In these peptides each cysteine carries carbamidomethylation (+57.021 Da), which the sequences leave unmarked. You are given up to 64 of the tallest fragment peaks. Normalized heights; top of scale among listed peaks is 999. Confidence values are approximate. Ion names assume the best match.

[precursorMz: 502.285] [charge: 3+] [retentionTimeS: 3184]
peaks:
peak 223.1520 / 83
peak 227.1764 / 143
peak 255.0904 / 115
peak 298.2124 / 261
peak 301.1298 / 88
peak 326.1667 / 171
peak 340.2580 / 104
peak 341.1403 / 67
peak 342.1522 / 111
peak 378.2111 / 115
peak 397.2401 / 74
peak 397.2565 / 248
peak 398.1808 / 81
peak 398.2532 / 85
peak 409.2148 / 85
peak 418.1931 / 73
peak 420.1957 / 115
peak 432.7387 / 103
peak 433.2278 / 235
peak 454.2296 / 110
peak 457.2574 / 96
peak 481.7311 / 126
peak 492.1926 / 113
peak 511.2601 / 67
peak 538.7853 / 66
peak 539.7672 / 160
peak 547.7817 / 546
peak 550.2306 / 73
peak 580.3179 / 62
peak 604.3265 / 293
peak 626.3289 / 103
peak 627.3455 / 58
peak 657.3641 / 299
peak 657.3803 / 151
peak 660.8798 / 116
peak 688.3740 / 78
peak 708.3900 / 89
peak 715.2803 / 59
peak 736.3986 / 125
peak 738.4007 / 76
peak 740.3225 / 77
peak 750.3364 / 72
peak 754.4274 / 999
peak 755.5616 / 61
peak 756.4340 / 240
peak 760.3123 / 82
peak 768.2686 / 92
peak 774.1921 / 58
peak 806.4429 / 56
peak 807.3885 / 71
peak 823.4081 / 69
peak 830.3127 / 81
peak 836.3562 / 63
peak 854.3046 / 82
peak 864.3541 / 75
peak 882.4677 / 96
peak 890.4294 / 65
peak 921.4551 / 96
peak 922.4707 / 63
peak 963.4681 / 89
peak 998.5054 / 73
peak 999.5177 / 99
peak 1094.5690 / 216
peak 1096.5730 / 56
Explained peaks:
- y7++, 397.24
- y9 +DW, 1094.57
- y9++, 547.78
- y10++ +L, 604.33
- y11++ +L, 660.88
- b3 +AIL, 298.21
- y9-H2O++, 538.79
What it could be: {"AILLDWLMFIAAK": "likely"}

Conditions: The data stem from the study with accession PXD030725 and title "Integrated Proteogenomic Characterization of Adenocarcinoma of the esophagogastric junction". This one is from Homo sapiens. Conditions of this sample: material: esophagogastric junction tissue. The protein sample was treated with trypsin for digestion. Recorded on autoflex.